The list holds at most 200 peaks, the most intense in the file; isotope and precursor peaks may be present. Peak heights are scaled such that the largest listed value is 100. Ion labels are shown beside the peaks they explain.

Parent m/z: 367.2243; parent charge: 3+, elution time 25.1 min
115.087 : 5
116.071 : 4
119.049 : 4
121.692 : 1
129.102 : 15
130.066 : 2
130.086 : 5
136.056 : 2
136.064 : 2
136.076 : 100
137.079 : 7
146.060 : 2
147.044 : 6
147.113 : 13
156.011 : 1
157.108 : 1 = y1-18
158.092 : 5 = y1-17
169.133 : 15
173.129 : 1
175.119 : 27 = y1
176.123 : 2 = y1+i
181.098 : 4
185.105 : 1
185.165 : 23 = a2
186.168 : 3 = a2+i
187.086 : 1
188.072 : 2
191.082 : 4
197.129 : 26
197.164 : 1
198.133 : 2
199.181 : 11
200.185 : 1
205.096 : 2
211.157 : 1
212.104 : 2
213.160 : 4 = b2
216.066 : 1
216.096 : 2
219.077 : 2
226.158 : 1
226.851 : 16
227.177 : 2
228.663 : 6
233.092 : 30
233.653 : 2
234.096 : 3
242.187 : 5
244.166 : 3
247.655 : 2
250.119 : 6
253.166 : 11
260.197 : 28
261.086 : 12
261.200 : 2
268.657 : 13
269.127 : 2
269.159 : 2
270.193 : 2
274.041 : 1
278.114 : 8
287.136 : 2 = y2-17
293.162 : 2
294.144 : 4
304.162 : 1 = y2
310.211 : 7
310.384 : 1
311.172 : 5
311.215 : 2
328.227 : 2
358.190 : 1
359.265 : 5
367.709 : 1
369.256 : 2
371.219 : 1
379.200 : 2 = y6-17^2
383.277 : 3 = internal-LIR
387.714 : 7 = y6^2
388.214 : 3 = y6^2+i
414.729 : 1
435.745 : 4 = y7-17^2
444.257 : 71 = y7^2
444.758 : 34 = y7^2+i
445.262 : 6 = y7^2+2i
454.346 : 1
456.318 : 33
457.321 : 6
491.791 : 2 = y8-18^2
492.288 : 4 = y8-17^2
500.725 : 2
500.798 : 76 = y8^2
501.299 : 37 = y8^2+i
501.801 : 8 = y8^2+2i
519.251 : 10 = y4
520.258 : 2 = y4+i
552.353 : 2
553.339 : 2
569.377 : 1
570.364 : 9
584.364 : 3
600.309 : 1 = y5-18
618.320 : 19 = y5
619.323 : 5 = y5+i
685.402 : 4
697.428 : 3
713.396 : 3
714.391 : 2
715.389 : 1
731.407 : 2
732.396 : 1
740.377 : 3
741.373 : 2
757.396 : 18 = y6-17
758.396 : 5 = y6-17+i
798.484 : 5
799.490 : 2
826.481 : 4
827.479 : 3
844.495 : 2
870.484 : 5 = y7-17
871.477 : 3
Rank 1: VLIRVSQER (secure)
Modifications: none
Precursor error: +0.1 ppm
Matched intensity: 42%
Cleavages seen: 7 of 8
Protein match: Complement factor B (CFB, A0A3Q2IDD2)
Neutral mass: 1098.651 Da

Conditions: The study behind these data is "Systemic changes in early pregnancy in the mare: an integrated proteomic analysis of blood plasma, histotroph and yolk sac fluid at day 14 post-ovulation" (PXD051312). The specimen is from Equus caballus. Experimental condition: health: non-pregnant; time: day 14 post-ovulation. The protease used was trypsin. Acquired with HCD fragmentation.